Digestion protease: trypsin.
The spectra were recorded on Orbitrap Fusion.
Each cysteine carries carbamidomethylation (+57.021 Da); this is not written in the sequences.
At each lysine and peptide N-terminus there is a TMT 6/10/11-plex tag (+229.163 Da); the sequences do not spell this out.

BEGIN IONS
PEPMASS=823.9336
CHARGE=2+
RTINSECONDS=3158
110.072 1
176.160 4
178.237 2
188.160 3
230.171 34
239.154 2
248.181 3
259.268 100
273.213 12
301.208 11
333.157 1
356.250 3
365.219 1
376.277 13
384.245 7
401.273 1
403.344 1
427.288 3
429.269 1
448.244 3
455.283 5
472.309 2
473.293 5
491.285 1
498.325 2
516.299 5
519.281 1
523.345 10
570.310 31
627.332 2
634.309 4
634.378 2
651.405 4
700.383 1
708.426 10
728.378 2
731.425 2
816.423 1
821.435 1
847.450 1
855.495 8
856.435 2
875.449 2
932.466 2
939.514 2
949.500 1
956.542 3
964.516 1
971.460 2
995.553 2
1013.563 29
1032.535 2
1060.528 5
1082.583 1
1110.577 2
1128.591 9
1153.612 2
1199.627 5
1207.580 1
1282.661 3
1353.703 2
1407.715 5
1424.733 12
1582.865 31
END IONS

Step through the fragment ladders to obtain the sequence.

Precursor m/z = 823.9336, charge = 2+, neutral mass = 1645.853 Da.

y ladder as read from the C-terminus, with water plus a proton (19.018) as the base:
y1 376.277: +357.259 = K(+229.16)
y2 523.345: +147.068 = F
y3 651.405: +128.060 = Q
y4 708.426: +57.021 = G
y5 855.495: +147.069 = F
y6 956.542: +101.047 = T
y7 1013.563: +57.021 = G
y8 1128.591: +115.028 = a mass that would fit D
y9 1199.627: +71.036 = A
From the last y ion up to MH+: 447.23 = maybe A + M(+15.99), or M + S, after taking off the terminal +229.16; order not shown

b ions, from the N-terminus, starting at a proton (1.007):
b1 301.208: +300.201 = A with the terminal +229.16
b2 448.244: +147.036 = M(+15.99)
b3 519.281: +71.037 = A
b4 634.309: +115.028 = a mass that would fit D

That gives AM[Oxidation]A{115.028}GTFGQFK; these steps do not settle the rest.

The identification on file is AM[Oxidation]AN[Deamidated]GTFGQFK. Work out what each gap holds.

- N[Deamidated]: calculated 115.027, observed 115.028
Its calculated mass is 1645.854 Da, and the precursor gives 1645.853.

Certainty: 0.99
Explained peaks:
- 230.171: whole tag
- 273.213: a1
- 301.208: b1
- 333.157: internal FGQ
- 376.277: y1
- 384.245: b2-CH4SO
- 448.244: b2
- 455.283: b3-CH4SO
- 491.285: a3
- 519.281: b3
- 523.345: y2
- 570.310: b4-CH4SO
- 627.332: b5-CH4SO
- 634.309: b4
- 634.378: y3-NH3
- 651.405: y3
- 708.426: y4
- 728.378: b6-CH4SO
- 855.495: y5
- 875.449: b7-CH4SO
- 932.466: b8-CH4SO
- 939.514: y6-NH3
- 956.542: y6
- 995.553: y7-H2O
- 1013.563: y7
- 1060.528: b9-CH4SO
- 1110.577: y8-H2O
- 1128.591: y8
- 1199.627: y9
- 1282.661: y10-CH4SO